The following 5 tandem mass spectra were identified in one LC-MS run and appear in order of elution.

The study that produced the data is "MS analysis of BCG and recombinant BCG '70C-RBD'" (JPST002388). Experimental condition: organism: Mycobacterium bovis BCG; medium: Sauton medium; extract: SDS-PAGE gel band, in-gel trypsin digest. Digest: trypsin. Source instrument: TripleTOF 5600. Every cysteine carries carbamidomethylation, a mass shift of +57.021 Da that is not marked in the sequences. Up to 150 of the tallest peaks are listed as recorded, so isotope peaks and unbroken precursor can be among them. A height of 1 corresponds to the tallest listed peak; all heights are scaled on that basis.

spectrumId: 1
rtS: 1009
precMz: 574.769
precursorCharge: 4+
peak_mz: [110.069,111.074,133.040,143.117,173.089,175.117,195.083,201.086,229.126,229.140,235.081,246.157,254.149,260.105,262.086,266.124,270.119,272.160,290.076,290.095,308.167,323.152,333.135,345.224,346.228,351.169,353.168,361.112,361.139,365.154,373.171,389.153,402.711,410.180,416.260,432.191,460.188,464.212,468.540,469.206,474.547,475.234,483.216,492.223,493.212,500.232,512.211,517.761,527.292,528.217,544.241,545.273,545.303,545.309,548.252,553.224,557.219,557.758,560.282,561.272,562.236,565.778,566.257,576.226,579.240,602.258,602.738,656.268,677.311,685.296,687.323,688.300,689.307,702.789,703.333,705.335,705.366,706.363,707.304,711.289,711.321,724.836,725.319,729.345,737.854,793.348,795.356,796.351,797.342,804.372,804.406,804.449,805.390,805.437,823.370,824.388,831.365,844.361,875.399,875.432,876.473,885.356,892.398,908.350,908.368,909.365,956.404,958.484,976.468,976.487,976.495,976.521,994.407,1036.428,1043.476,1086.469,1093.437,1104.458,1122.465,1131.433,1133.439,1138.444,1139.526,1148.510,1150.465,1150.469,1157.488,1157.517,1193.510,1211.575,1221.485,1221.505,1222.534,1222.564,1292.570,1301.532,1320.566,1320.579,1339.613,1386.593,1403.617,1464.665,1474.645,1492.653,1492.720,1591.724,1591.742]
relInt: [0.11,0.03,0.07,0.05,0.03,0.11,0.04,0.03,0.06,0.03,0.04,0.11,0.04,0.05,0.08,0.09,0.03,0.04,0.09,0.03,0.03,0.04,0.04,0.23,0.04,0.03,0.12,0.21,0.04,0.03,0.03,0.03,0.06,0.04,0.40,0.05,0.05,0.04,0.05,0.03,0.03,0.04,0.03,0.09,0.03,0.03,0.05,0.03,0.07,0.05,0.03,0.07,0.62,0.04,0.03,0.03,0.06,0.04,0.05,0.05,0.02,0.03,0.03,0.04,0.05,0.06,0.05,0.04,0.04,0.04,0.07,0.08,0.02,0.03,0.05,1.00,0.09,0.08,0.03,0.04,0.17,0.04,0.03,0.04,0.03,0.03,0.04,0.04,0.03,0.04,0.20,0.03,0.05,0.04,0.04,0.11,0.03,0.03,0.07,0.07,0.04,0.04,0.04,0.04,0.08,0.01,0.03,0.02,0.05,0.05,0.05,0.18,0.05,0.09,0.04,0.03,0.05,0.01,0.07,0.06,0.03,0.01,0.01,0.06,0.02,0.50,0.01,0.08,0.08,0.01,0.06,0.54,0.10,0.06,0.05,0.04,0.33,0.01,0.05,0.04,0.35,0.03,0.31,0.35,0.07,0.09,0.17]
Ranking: {"AGHGSM(ox)VHDQNAVTAVCEAVAR": 0.99}
Mods: oxidation on M6
Intensity explained: 69%
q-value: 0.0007
Interpreted peaks: imm. H (110.069) | imm. H M+1 (111.074) | imm. C(cam) (133.040) | internal TA (173.089) | y1 (175.117) | internal GH (195.083) | internal EA (201.086) | y2-17 (229.126) | y2 (246.157) | internal AVT-18 (254.149) | internal VC (260.105) | internal CE-28 (262.086) | b3 (266.124) | internal AVT (272.160) | internal CE (290.076) | b4 (323.152) | y3 (345.224) | y3 M+1 (346.228) | y6^2 (353.168) | internal CEA (361.112) | internal VCE (389.153) | y7^2 (402.711) | b5 (410.180) | y4 (416.260) | internal TAVC (432.191) | internal AVCE (460.188) | b14^3 (474.547) | b6-64 (493.212) | y5-18 (527.292) | y5 (545.303) | b6 (557.219) | b12-18^2 (602.258) | b12-17^2 (602.738) | b7 (656.268) | y6-18 (687.323) | y6-17 (688.300) | y6-17 M+1 (689.307) | b14-17^2 (702.789) | y6 (705.335) | b14^2 (711.321) | b8-64 (729.345) | b8 (793.348) | b16^2 (796.351) | y7 (804.406) | b9-64 (844.361) | y8 (875.432) | b9 (908.368) | b9 M+1 (909.365) | y9-18 (958.484) | y9 (976.487) | b10 (1036.428) | b11-64 (1086.469) | a11 (1122.465) | b11-17 (1133.439) | b11 (1150.469) | b12-64 (1157.517) | a12 (1193.510) | b12 (1221.505) | a13 (1292.570) | b13 (1320.566) | b14-18 (1403.617) | a15 (1464.665) | b15-18 (1474.645) | b15 (1492.653) | b16 (1591.724)

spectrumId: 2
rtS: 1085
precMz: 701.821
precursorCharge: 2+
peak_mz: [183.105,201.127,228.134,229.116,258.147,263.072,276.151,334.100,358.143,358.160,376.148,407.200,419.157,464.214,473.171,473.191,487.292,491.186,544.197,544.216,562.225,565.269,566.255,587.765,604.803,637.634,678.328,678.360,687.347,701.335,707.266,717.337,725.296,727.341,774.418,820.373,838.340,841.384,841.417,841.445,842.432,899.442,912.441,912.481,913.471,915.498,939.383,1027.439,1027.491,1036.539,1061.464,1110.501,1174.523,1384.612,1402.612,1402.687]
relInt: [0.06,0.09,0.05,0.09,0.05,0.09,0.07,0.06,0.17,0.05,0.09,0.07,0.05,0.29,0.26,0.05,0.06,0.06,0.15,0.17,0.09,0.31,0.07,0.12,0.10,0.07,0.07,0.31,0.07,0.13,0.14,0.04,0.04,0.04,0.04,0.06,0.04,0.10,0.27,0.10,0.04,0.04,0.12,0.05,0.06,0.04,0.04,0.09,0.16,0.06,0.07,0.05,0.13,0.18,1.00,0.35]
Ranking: {"EVM(ox)DAYLTGMEK": 0.90}
Mods: oxidation on M3
Intensity explained: 51%
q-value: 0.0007
Interpreted peaks: a2 (201.127) | b2 (229.116) | y2-18 (258.147) | internal M(ox)D (263.072) | y2 (276.151) | b3-18 (358.143) | b3 (376.148) | y3 (407.200) | internal TGME (419.157) | y4 (464.214) | b4-18 (473.171) | b4 (491.186) | b5-18 (544.216) | b5 (562.225) | y5 (565.269) | y10^2 (587.765) | y6 (678.360) | b6-18 (707.266) | b6 (725.296) | b7-18 (820.373) | b7 (838.340) | y7 (841.417) | y7 M+1 (842.432) | y8 (912.441) | b8 (939.383) | y9 (1027.491) | y10 (1174.523)

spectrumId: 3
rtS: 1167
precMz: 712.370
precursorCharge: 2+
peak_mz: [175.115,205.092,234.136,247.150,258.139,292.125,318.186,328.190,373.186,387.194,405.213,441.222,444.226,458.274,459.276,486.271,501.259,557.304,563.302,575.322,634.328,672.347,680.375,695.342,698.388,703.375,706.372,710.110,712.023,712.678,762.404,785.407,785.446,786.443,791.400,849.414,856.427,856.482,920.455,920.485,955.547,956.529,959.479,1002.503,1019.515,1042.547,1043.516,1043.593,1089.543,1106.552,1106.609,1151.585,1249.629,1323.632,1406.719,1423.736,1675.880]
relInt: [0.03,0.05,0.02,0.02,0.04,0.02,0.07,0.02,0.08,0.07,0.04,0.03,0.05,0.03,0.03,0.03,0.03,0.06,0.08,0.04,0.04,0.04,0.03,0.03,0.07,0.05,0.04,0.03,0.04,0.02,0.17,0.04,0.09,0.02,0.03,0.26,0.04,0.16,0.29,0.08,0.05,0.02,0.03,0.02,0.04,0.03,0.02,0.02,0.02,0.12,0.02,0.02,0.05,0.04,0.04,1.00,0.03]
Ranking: {"FGLSVASGAAM(ox)AAVR": 0.99}
Mods: oxidation on M11
Intensity explained: 71%
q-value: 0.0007
Interpreted peaks: y1 (175.115) | b2 (205.092) | internal GLS (258.139) | b3 (318.186) | y3-17 (328.190) | y8-17^2 (373.186) | b4-18 (387.194) | b4 (405.213) | b5-18 (486.271) | y11-18^2 (501.259) | b6-18 (557.304) | y5 (563.302) | b6 (575.322) | y6 (634.328) | p-64^2 (680.375) | y8-64 (698.388) | p-18^2 (703.375) | y8 (762.404) | y9 (849.414) | y10 (920.455) | y11-17 (1002.503) | y11 (1019.515) | y12-64 (1042.547) | y12-17 (1089.543) | y12 (1106.552) | b14 (1249.629) | p (1423.736)

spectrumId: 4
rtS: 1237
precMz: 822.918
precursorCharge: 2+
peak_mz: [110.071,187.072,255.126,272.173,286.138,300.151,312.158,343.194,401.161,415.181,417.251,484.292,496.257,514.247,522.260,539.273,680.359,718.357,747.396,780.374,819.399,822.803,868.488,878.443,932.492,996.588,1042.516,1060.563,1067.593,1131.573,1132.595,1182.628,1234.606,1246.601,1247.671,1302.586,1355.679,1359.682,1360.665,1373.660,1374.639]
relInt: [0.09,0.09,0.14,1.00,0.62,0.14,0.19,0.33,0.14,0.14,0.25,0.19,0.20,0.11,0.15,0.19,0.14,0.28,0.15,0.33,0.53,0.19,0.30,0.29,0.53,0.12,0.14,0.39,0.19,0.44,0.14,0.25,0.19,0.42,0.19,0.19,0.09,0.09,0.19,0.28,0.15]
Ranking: {"VGELDAQLTDM(ox)LAPR": 0.99}
Mods: oxidation on M11
Intensity explained: 68%
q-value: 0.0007
Interpreted peaks: internal GE (187.072) | y2 (272.173) | b3 (286.138) | internal GEL (300.151) | internal QLT (343.194) | internal GELD (415.181) | b5-18 (496.257) | b5 (514.247) | y9-17^2 (522.260) | y12^2 (680.359) | y6 (718.357) | y7 (819.399) | y8-64 (868.488) | y8 (932.492) | b10 (1042.516) | y9 (1060.563) | y10-64 (1067.593) | y10 (1131.573) | y10 M+1 (1132.595) | y11 (1246.601) | b12 (1302.586) | b13-18 (1355.679) | y12 (1359.682) | b13 (1373.660)

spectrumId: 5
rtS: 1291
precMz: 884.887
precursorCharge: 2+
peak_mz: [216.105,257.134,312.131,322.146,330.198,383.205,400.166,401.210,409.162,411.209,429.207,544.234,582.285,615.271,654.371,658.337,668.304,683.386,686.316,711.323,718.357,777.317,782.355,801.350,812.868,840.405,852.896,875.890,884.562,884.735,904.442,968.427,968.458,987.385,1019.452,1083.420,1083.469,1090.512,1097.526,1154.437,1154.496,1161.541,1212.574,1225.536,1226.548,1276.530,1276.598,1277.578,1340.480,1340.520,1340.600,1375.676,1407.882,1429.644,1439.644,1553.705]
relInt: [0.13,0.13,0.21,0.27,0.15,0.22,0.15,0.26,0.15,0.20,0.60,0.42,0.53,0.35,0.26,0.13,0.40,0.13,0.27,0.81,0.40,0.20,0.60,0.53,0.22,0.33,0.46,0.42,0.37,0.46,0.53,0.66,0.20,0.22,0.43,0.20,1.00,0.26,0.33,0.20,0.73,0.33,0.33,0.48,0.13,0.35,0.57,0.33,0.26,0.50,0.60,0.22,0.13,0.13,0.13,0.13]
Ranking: {"SGAGGVDAADWAEM(ox)LM(ox)R": 0.99}
Mods: oxidation on M14 and oxidation on M16
Intensity explained: 66%
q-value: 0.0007
Interpreted peaks: b3 (216.105) | b5-18 (312.131) | y2 (322.146) | a6 (401.210) | b6-18 (411.209) | b6 (429.207) | b7 (544.234) | y4 (582.285) | b8 (615.271) | b9-18 (668.304) | b9 (686.316) | y5 (711.323) | y6-64 (718.357) | y14^2 (777.317) | y6 (782.355) | b10 (801.350) | y15^2 (812.868) | p-64^2 (852.896) | p-18^2 (875.890) | y7-64 (904.442) | y7 (968.427) | b11 (987.385) | y8 (1083.469) | y9-64 (1090.512) | y9 (1154.496) | y10-64 (1161.541) | y10 (1225.536) | y10 M+1 (1226.548) | y11 (1340.600) | b15-18 (1429.644) | y12 (1439.644) | y14 (1553.705)